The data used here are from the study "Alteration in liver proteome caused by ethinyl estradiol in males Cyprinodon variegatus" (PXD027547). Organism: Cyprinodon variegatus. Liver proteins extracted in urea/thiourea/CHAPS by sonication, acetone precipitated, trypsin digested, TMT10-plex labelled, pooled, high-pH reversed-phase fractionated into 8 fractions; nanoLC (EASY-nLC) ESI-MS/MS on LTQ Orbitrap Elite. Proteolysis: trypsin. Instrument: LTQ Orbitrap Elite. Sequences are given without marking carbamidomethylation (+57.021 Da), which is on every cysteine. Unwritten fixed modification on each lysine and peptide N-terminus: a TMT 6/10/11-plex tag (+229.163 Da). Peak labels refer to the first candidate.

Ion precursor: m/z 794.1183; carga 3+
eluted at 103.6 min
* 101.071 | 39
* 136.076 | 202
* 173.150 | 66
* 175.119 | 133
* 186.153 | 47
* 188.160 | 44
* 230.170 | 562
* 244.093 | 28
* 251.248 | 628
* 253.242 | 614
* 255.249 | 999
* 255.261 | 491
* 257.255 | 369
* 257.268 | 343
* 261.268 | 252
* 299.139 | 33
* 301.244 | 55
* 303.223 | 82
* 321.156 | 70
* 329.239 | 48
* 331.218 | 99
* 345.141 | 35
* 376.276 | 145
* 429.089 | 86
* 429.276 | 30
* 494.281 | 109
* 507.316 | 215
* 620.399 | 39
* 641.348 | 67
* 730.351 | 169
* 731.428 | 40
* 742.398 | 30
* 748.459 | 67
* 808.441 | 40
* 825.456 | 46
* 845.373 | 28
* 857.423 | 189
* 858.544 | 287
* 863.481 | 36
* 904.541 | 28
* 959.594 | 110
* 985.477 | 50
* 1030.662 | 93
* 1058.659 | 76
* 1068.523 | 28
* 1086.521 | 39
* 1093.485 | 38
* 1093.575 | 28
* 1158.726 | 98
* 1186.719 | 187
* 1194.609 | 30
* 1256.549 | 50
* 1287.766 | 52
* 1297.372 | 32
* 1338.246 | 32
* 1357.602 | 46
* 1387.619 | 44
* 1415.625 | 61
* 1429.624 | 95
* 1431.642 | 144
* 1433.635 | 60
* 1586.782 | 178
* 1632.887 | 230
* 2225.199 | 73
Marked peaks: 376.276 -> y1, 507.316 -> y2, 620.399 -> y3, 748.459 -> y4, 863.481 -> y5, 1093.575 -> y7, 329.239 -> b1, 858.544 -> b4, 959.594 -> b5, 1058.659 -> b6, 1186.719 -> b7, 1287.766 -> b8, 1632.887 -> b11, 731.428 -> y4-NH3, 301.244 -> a1, 1030.662 -> a6, 1158.726 -> a7, 101.071 -> imm(Q), 230.170 -> cleaved tag
Best match: VGKDTVQTTEDQIMK
Conf.: 0.99
Mods: only the fixed ones; Monoisotopic mass: 2379.3288 Da; Precursor mass error: +1.8 ppm; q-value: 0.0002; Precursor neutral mass: 2379.333 Da; Order not fixed by the main ion series: G2-D4, T9-E10